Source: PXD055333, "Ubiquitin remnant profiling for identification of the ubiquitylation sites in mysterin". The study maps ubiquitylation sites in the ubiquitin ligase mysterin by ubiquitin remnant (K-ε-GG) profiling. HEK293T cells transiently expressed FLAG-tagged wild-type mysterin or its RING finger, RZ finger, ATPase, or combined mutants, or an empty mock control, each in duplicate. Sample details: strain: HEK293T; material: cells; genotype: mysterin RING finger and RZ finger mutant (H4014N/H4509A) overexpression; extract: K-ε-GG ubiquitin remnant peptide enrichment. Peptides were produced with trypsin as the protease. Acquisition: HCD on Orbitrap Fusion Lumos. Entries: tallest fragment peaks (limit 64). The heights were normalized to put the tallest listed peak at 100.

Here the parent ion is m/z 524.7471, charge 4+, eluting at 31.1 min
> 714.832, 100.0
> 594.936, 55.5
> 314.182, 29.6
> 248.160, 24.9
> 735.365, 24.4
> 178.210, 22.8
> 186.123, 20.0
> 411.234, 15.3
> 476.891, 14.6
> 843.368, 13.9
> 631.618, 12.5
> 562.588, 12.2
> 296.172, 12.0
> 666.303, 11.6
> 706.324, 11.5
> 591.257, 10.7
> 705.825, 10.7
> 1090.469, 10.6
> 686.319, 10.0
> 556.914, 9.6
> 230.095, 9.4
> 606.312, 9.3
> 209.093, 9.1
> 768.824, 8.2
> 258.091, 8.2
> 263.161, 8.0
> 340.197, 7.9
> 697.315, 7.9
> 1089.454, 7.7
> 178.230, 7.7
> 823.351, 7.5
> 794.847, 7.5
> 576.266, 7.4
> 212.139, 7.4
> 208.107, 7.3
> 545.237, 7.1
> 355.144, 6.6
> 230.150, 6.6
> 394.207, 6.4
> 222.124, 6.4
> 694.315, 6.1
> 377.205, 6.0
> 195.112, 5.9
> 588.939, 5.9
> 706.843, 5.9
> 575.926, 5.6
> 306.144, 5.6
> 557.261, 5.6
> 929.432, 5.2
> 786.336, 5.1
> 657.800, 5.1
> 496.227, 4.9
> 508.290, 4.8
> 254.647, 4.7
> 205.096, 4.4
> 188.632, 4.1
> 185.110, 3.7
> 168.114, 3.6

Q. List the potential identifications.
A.
#1 GKQPPC[Carbamidomethyl]PK[GG]C[Carbamidomethyl]GHETQETK	99%

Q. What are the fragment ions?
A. 248.16 y(2), 377.21 y(3), 606.31 y(5), 929.43 y(8), 1089.45 y(9), 545.24 y(9)^2, 666.30 y(10)^2, 714.83 y(11)^2, 476.89 y(11)^3, 794.85 y(12)^2, 843.37 y(13)^2, 562.59 y(13)^3, 594.94 y(14)^3, 186.12 b(2), 314.18 b(3), 411.23 b(4), 508.29 b(5), 254.65 b(5)^2, 230.15 y(2)-H2O, 657.80 y(10)-NH3^2, 705.83 y(11)-H2O^2, 706.32 y(11)-NH3^2, 786.34 y(12)-NH3^2, 168.11 b(2)-H2O, 296.17 b(3)-H2O, 394.21 b(4)-NH3, 195.11 internal PP, 230.10 internal PC[Carbamidomethyl]-CO, 258.09 internal PC[Carbamidomethyl], 340.20 internal PK[GG], 355.14 internal PPC[Carbamidomethyl], 694.32 internal PK[GG]C[Carbamidomethyl]GH, 823.35 internal PK[GG]C[Carbamidomethyl]GHE

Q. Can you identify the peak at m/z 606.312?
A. That's y(5) at m/z 606.312, in other words the last 5 residues (TQETK), charge 1+.

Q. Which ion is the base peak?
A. The ion at m/z 714.832 is y(11)^2, corresponding to the last 11 residues (PKCGHETQETK), charge 2+.

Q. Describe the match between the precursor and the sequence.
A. The theoretical m/z is 524.7467, which gives an error of +0.9 ppm.